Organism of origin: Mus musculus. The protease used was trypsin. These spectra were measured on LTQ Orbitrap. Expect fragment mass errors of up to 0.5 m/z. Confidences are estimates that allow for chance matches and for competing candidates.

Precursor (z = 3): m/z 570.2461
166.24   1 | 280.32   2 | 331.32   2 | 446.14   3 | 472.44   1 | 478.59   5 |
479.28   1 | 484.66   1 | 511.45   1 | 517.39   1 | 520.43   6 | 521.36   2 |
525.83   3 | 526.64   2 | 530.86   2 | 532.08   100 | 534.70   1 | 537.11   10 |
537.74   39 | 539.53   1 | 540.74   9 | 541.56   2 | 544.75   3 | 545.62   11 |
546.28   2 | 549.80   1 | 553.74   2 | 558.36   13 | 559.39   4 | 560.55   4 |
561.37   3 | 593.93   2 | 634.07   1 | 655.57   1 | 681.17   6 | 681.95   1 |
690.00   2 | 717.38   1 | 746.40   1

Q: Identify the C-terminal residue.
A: Arginine (R)

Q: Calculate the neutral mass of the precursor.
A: 1707.716 Da, from (m/z − 1.00728) × 3.

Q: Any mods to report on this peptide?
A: Yes. What should be reported: carbamidomethylation on C1 and phosphorylation on S3.

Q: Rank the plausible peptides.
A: C[+57.0215]DS[+79.9663]ADLRHDIDRR
Est. probability: 99%

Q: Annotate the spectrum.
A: 540.74 -> y8^2; 690.00 -> b11^2; 532.08 -> y8-H2O^2; 537.74 -> prec-H3PO4^3

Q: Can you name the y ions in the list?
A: y8.

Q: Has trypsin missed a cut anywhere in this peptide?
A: After R7 and R12; 2 in total.